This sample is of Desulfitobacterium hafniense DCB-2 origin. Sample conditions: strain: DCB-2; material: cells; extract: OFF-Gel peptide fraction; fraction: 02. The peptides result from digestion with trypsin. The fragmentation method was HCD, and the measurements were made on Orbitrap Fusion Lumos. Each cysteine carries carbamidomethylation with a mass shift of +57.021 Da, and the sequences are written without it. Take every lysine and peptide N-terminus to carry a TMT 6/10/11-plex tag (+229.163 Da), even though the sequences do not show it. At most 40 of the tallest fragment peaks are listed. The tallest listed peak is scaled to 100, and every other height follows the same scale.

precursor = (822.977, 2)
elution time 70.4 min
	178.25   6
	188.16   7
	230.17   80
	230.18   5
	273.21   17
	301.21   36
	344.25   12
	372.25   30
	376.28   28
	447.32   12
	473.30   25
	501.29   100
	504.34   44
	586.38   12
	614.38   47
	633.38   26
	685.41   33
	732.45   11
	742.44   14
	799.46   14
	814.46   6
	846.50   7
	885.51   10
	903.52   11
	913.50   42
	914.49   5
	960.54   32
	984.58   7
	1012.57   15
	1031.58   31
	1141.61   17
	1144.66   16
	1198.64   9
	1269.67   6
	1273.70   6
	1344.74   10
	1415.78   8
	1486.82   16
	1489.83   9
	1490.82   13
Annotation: 376.28 -> y(1) +K | 447.32 -> y(2) +A | 504.34 -> y(3) +G | 633.38 -> y(4) +E | 732.45 -> y(5) +V | 846.50 -> y(6) +N | 903.52 -> y(7) +G | 960.54 -> y(8) +G | 1031.58 -> y(9) +A | 1144.66 -> y(10) +L | 1273.70 -> y(11) +E | 1344.74 -> y(12) +A | 301.21 -> b(1) +A | 372.25 -> b(2) +A | 501.29 -> b(3) +E | 614.38 -> b(4) +L | 685.41 -> b(5) +A | 742.44 -> b(6) +G | 799.46 -> b(7) +G | 913.50 -> b(8) +N | 1012.57 -> b(9) +V | 1141.61 -> b(10) +E | 1198.64 -> b(11) +G | 1269.67 -> b(12) +A | 885.51 -> y(7)-H2O | 273.21 -> a(1) | 344.25 -> a(2) | 473.30 -> a(3) | 586.38 -> a(4) | 984.58 -> a(9) | 814.46 -> p-NH3++ | 230.17 -> tag ion
Putative peptide: AAELAGGNVEGAK
Estimated confidence: confident, 99%
Other possibilities: -
Modified residues: only the fixed ones; Formula: C65[13C]8H123N17[15N]2O23; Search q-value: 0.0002; Species: Desulfitobacterium hafniense; Order taken from the database: none